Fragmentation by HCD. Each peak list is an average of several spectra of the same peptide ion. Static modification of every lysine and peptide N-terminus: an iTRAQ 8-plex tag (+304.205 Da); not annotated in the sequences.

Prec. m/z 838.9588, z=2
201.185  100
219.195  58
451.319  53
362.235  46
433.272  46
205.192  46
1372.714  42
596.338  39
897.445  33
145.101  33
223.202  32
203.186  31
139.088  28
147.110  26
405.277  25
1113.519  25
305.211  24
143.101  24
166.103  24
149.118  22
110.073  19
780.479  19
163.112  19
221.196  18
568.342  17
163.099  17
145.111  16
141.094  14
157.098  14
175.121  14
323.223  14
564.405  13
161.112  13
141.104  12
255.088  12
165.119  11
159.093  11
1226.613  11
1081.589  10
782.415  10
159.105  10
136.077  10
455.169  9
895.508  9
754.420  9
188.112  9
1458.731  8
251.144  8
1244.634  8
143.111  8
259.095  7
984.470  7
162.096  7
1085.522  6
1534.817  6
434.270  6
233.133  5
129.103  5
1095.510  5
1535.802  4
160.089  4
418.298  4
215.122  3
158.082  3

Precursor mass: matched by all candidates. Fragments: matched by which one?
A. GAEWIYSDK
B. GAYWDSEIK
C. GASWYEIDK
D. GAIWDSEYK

The answer is B, GAYWDSEIK. Per candidate, the matched b and y ions number 5 for A, 13 for B, 5 for C and 5 for D.

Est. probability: 0.99
Fragment assignments: 451.319 [y1] | 564.405 [y2] | 780.479 [y4] | 895.508 [y5] | 1081.589 [y6] | 362.235 [b1] | 433.272 [b2] | 596.338 [b3] | 782.415 [b4] | 897.445 [b5] | 984.470 [b6] | 1113.519 [b7] | 1226.613 [b8] | 1095.510 [b7-H2O] | 405.277 [a2] | 568.342 [a3] | 754.420 [a4] | 1085.522 [a7] | 136.077 [immonium Y] | 159.093 [immonium W] | 305.211 [whole tag] | 434.270 [b2 iso1]